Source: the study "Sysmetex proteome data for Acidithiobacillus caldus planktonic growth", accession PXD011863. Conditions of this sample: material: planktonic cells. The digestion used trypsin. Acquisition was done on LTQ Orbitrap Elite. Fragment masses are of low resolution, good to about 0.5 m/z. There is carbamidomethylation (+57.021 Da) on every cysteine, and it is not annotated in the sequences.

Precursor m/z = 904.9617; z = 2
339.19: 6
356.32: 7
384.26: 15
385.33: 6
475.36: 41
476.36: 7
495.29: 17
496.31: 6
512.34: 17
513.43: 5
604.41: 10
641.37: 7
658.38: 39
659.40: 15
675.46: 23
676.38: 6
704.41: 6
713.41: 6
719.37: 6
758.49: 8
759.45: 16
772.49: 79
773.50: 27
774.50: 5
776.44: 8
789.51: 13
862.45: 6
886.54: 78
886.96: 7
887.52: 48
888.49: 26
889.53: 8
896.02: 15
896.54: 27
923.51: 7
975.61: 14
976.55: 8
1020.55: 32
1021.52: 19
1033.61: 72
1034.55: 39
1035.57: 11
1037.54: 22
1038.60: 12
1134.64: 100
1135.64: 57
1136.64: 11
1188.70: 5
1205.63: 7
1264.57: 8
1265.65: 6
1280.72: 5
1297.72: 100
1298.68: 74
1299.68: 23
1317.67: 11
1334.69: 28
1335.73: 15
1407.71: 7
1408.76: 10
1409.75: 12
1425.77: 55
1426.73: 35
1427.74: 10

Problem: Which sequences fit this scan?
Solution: VGNIQYTFNPAETINK
Reliability: firm
Not ruled out: n/a

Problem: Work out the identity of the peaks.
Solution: y4 at 475.36; y5 at 604.41; y7 at 772.49; y8 at 886.54; y9 at 1033.61; y10 at 1134.64; y11 at 1297.72; y12 at 1425.77; y12^2+ at 713.41; b4 at 384.26; b5 at 512.34; b7 at 776.44; b8 at 923.51; b9 at 1037.54; b11 at 1205.63; b12 at 1334.69; y11-NH3 at 1280.72; y12-NH3 at 1408.76; y12-H2O^2+ at 704.41; b5-NH3 at 495.29; b7-H2O at 758.49; b7-NH3 at 759.45; b9-NH3 at 1020.55; b11-NH3 at 1188.70; b12-NH3 at 1317.67; b6-NH3 or y6-NH3 at 658.38; y6 or b6 at 675.46; p-H2O^2+ at 896.02; y4 iso1 at 476.36; b5-NH3 iso1 at 496.31; b5 iso1 at 513.43; y7 iso1 at 773.50; b9-NH3 iso1 at 1021.52; y9 iso1 at 1034.55; b9 iso1 at 1038.60; y10 iso1 at 1135.64; y11 iso1 at 1298.68; b12 iso1 at 1335.73; y12 iso1 at 1426.73

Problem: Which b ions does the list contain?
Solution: b4, b5, b7, b8, b9, b11 and b12.

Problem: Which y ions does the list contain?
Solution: y4, y5, y7, y8, y9, y10, y11 and y12.

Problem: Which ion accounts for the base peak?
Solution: The peak at m/z 1297.72 belongs to y11, i.e. the last 11 residues (YTFNPAETINK), charge 1+.

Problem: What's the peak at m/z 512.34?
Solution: The peak at m/z 512.34 is assigned to b5, which represents the first 5 residues (VGNIQ), charge 1+.